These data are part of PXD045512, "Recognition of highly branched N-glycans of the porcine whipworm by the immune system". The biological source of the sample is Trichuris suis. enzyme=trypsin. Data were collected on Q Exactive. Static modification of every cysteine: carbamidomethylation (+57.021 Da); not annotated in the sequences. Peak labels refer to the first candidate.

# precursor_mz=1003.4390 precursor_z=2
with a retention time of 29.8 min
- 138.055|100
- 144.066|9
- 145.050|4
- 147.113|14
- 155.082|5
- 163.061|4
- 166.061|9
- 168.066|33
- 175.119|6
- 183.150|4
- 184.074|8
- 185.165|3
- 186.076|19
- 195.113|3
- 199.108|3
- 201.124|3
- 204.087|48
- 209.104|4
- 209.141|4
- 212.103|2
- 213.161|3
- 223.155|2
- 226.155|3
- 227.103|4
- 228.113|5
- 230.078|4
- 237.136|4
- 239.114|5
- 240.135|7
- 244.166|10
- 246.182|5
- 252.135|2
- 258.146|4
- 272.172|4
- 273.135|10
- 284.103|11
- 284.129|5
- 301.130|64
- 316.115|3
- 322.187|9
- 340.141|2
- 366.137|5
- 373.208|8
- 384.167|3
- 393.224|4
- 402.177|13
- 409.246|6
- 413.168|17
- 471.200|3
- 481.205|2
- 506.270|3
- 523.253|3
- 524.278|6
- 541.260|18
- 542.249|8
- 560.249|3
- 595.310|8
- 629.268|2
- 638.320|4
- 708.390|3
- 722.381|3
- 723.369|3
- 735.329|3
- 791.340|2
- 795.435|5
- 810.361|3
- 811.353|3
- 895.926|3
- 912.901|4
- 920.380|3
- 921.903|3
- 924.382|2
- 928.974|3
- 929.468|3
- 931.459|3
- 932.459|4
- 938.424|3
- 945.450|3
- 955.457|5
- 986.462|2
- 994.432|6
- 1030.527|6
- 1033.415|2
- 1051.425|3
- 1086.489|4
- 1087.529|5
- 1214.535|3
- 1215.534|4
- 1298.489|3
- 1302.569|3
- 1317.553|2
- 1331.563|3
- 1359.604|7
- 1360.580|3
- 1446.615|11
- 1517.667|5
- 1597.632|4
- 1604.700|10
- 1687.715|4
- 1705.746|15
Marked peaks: 147.113 [y1+] | 246.182 [y2+] | 273.135 [a2+] | 301.130 [b2+] | 384.167 [b3-H2O+] | 402.177 [b3+] | 409.246 [y3+] | 471.200 [b4-H2O+] | 506.270 [y4-H2O+] | 524.278 [y4+] | 560.249 [b5+] | 595.310 [y5+] | 629.268 [b6-H2O+] | 708.390 [y6+] | 791.340 [b8+] | 795.435 [y7+] | 912.901 [y17-H2O++] | 920.380 [b9+] | 921.903 [y17++] | 938.424 [y8-NH3+] | 955.457 [y8+] | 994.432 [p-H2O++] | 1033.415 [b10-H2O+] | 1051.425 [b10+] | 1086.489 [y9+] | 1215.534 [y10+] | 1298.489 [b12+] | 1302.569 [y11+] | 1359.604 [y12+] | 1446.615 [y13+] | 1517.667 [y14+] | 1597.632 [b15+] | 1604.700 [y15+] | 1687.715 [y16-H2O+] | 1705.746 [y16+]
Likeliest peptide: YHTSASGSEMCSLADYVK (0.99)
Mods: only the fixed ones
Chemical formula: C84H128N22O31S2
Error: +3.8 ppm
Matched intensity: 34%
Bonds covered: 17 of 17
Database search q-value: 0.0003
Protein: Heat shock protein 90 (M513_04276, A0A085NQG7)
Protein's organism: Trichuris suis
Neutral mass: 2004.863 Da